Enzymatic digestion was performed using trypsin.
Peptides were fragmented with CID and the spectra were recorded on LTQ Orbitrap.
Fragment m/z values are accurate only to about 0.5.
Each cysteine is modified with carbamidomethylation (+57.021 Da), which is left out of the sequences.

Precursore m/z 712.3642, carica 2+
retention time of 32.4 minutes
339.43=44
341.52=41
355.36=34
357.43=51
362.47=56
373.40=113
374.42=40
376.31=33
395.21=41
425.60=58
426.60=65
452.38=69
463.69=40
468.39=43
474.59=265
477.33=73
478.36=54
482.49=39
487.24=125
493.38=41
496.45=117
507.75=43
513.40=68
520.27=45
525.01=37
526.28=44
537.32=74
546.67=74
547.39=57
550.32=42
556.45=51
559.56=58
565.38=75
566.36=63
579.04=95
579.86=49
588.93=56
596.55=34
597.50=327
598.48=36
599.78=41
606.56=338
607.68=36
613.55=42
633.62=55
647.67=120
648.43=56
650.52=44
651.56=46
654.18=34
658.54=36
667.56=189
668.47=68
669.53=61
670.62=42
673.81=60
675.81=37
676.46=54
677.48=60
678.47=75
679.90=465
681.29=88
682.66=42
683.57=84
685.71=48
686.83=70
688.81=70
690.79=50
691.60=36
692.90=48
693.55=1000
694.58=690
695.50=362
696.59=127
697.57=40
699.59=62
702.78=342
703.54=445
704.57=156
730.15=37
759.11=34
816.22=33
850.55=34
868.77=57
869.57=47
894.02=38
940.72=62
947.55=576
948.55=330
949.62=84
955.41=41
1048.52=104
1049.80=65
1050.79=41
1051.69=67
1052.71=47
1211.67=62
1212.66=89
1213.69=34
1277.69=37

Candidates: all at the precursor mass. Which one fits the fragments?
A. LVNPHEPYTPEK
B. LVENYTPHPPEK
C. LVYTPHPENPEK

Choose C, LVYTPHPENPEK. Matched ions (b and y): 8 for A, 9 for B and 16 for C.

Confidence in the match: almost certain, 98%
Peaks accounted for: y3 373.40 | y3 isotope 374.42 | b3 376.31 | y8^2 474.59 | b4 477.33 | y4 487.24 | b5-18 556.45 | y10-18^2 597.50 | y10^2 606.56 | b6-18 693.55 | parent-18^2 703.54 | y7 850.55 | y8 947.55 | y8 isotope 948.55 | y9 1048.52 | b9 1051.69 | b9 isotope 1052.71 | y10 1211.67 | b11 1277.69